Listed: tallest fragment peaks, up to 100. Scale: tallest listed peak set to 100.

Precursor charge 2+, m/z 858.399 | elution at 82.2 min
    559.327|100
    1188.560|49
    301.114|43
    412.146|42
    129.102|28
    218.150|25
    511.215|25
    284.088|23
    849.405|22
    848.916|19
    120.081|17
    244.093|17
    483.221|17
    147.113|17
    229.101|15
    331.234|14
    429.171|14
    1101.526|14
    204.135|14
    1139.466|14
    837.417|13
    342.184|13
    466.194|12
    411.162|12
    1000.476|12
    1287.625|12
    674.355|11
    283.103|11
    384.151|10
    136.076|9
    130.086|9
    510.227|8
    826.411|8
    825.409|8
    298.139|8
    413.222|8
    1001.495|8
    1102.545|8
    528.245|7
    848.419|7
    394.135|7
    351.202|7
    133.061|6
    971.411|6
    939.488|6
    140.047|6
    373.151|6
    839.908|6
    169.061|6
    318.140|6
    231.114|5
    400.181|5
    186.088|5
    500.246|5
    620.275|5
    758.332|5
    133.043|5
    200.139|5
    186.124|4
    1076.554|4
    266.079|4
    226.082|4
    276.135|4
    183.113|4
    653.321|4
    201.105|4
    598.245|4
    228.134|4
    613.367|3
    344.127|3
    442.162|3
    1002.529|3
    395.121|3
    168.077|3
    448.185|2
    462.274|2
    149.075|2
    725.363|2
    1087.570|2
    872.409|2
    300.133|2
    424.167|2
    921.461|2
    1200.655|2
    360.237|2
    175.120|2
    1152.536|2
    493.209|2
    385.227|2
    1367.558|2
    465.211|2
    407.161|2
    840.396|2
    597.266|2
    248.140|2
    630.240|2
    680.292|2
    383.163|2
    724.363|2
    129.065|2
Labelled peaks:
- 129.102: y1-H2O
- 130.086: y1-NH3
- 136.076: immonium Y
- 147.113: y1
- 168.077: b2-H2O
- 169.061: b2-NH3
- 186.088: b2
- 200.139: y2-H2O
- 201.105: internal PM-CO
- 218.150: y2
- 228.134: internal QV
- 229.101: internal PM
- 244.093: internal DQ
- 283.103: b3-H2O
- 284.088: b3-NH3
- 301.114: b3
- 331.234: y3
- 342.184: internal PMI
- 344.127: internal DPM
- 400.181: internal GDQV
- 411.162: b4-H2O
- 412.146: b4-NH3
- 413.222: internal PMIA
- 429.171: b4
- 442.162: internal YYD
- 462.274: y4
- 500.246: a5
- 510.227: b5-H2O
- 511.215: b5-NH3
- 528.245: b5
- 559.327: y5
- 597.266: b6-H2O
- 598.245: b6-NH3
- 674.355: y6
- 837.417: y7
- 1000.476: y8
- 1101.526: y9
- 1139.466: b10-H2O
- 1188.560: y10
- 1287.625: y11
- 1367.558: b12-H2O
Peptide call: QGDQVSTYYDPMIAK
Certainty: firm, 99%
Could also be: none
Modifications: none; Formula: C75H114N18O26S; Share of listed intensity explained: 66%; Cleavages seen: 13 of 14; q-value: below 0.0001; Measured neutral mass: 1714.783 Da; Residues whose order the peaks leave open: Q1-G2
Likely co-fragmented peptide: QFNFTHITAGSSAFGK (2+), giving y2 204.135, b2 276.135, y3 351.202, y7 653.321, y8 724.363, y9 825.409

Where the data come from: Taxon: Nematostella vectensis. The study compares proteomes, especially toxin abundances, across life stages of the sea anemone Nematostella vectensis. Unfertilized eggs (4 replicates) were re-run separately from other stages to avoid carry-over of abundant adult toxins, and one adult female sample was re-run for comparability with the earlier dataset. Protease used: trypsin. Instrument: Q Exactive; fragmentation: HCD.